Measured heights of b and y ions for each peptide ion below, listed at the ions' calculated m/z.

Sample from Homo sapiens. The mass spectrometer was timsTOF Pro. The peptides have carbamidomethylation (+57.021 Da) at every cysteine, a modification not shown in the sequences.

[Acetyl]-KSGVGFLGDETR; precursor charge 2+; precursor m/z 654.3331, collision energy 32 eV
577.258/1.000 [y5]
618.325/0.511 [b6]
690.342/0.468 [y6]
731.409/0.460 [b7]
837.410/0.396 [y7]
1137.553/0.403 [y11]

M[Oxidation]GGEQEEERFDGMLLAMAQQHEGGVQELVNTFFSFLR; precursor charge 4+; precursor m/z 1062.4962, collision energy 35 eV
522.303/0.356 [y4]
669.372/0.973 [y5]
813.332/0.822 [b14++]
816.440/0.630 [y6]
905.393/0.986 [b16++]
906.315/0.644 [b8]
917.488/0.959 [y7]
1031.531/1.000 [y8]
1130.599/0.479 [y9]
1154.079/0.603 [y20++]
1243.683/0.835 [y10]
1267.541/0.712 [b22++]

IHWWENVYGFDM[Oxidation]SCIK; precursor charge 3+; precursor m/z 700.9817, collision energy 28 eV
251.150/0.278 [b2]
376.679/0.712 [b5++]
420.228/0.147 [y3]
433.701/0.376 [b6++]
437.230/0.361 [b3]
483.235/0.324 [b7++]
487.210/0.229 [y8++]
507.260/0.235 [y4]
568.741/1.000 [y9++]
618.275/0.284 [y10++]
623.309/0.272 [b4]
654.295/0.162 [y5]
752.352/0.630 [b5]
769.322/0.315 [y6]
841.359/0.242 [b13++]
866.394/0.428 [b6]
916.390/0.199 [y7]
921.374/0.269 [b14++]
965.463/0.211 [b7]
973.412/0.468 [y8]
1128.526/0.165 [b8]
1136.475/0.156 [y9]
1185.548/0.061 [b9]
1235.543/0.217 [y10]

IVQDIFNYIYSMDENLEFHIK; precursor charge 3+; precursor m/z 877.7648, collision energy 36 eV
341.218/0.910 [b3]
397.256/0.504 [y3]
456.245/0.609 [b4]
515.272/0.819 [y8++]
544.324/0.879 [y4]
569.329/0.639 [b5]
673.367/0.639 [y5]
681.822/0.797 [y11++]
763.353/0.639 [y12++]
786.451/1.000 [y6]
819.895/0.722 [y13++]
900.494/0.586 [y7]
901.427/0.812 [y14++]
958.448/0.789 [y15++]
993.504/0.075 [b8]
1029.536/0.436 [y8]
1031.983/0.286 [y16++]
1088.525/0.586 [y17++]
1106.588/0.489 [b9]
1144.563/0.384 [y9]
1146.038/0.068 [y18++]
1210.067/0.594 [y19++]
1269.651/0.729 [b10]
1275.604/0.406 [y10]

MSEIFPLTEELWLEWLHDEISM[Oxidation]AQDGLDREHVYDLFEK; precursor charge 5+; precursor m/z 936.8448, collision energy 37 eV
461.206/1.000 [b4]
608.275/0.615 [b5]
651.335/0.434 [y5]
1041.484/0.853 [y17++]
1135.546/0.271 [b18++]
1177.545/0.656 [b10]

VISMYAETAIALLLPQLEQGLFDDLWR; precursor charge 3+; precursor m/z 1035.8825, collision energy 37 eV
361.198/0.584 [y2]
474.282/0.730 [y3]
575.288/0.927 [y9++]
589.309/0.161 [y4]
594.296/0.621 [b5]
665.333/0.343 [b6]
704.336/0.365 [y5]
794.375/0.088 [b7]
808.907/1.000 [y13++]
851.405/0.438 [y6]
865.449/0.314 [y14++]
895.423/0.518 [b8]
966.460/0.066 [b9]
978.533/0.401 [y16++]
1021.510/0.759 [y8]
1079.544/0.219 [b10]
1150.581/0.314 [b11]
1263.665/0.591 [b12]
1376.749/0.175 [b13]
1616.807/0.263 [y13]

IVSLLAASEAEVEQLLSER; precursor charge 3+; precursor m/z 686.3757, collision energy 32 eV
391.194/0.369 [y3]
487.269/1.000 [y8++]
504.278/0.575 [y4]
617.362/0.333 [y5]
745.420/0.404 [y6]
955.546/0.844 [b10]

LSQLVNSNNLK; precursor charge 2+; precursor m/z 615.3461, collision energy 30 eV
329.182/0.473 [b3]
442.266/0.202 [b4]
488.283/0.435 [y4]
541.334/0.034 [b5]
575.315/0.309 [y5]
655.377/0.431 [b6]
689.358/1.000 [y6]
742.409/0.153 [b7]
788.426/0.977 [y7]
901.510/0.210 [y8]
1029.569/0.111 [y9]
1116.601/0.202 [y10]

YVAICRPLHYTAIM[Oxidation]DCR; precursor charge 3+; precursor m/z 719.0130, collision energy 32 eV
334.176/0.324 [b3]
447.260/0.342 [b4]
763.392/0.224 [b6]
774.874/0.321 [y12++]
854.889/0.799 [y13++]
911.431/1.000 [y14++]
996.484/0.373 [y16++]

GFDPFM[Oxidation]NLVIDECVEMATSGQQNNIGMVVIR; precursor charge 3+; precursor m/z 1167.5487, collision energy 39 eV
288.203/0.230 [y2]
387.271/0.655 [y3]
486.340/1.000 [y4]
572.319/0.804 [y10++]
617.380/0.122 [y5]
674.402/0.622 [y6]
708.375/0.527 [y13++]
758.899/0.852 [y14++]
787.486/0.547 [y7]
825.324/0.344 [b7]
859.937/0.676 [y16++]
901.529/0.338 [y8]
938.408/0.209 [b8]
1015.572/0.527 [y9]
1037.476/0.338 [b9]
1150.560/0.162 [b10]
1415.742/0.311 [y13]

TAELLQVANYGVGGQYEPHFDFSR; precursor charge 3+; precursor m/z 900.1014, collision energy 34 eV
302.135/0.464 [b3]
415.219/0.260 [b4]
453.217/1.000 [y7++]
517.738/0.674 [y8++]
524.246/0.542 [y4]
528.303/0.249 [b5]
599.270/0.867 [y9++]
656.361/0.293 [b6]
671.315/0.481 [y5]
691.810/0.542 [y11++]
720.321/0.453 [y12++]
755.430/0.834 [b7]
769.855/0.470 [y13++]
798.365/0.442 [y14++]
826.467/0.403 [b8]
879.897/0.580 [y15++]
905.426/0.370 [y7]
936.919/0.453 [y16++]
940.510/0.365 [b9]
972.437/0.690 [y17++]
1021.971/0.591 [y18++]
1034.469/0.475 [y8]
1086.001/0.332 [y19++]
1103.573/0.381 [b10]
1142.543/0.055 [y20++]
1160.595/0.387 [b11]
1199.085/0.376 [y21++]
1263.606/0.398 [y22++]
1439.634/0.287 [y12]

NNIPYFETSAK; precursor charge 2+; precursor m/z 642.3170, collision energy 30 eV
229.093/0.451 [b2]
305.182/0.249 [y3]
342.177/0.468 [b3]
406.230/0.359 [y4]
439.230/0.270 [b4]
535.272/0.311 [y5]
682.341/0.289 [y6]
845.404/0.024 [y7]
878.404/0.232 [b7]
942.457/1.000 [y8]
979.452/0.168 [b8]
1055.541/0.159 [y9]
1169.584/0.084 [y10]

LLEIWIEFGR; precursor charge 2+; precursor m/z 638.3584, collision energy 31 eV
379.209/0.616 [y3]
469.302/1.000 [b4]
621.336/0.527 [y5]
807.415/0.669 [y6]
920.499/0.348 [y7]

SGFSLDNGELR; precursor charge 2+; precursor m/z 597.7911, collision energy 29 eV
288.203/0.232 [y2]
292.129/0.175 [b3]
379.161/0.118 [b4]
474.267/0.302 [y4]
492.245/0.147 [b5]
588.310/0.196 [y5]
607.272/0.219 [b6]
703.337/1.000 [y6]
721.315/0.032 [b7]
816.421/0.314 [y7]
903.453/0.523 [y8]
1050.521/0.015 [y9]
1107.543/0.175 [y10]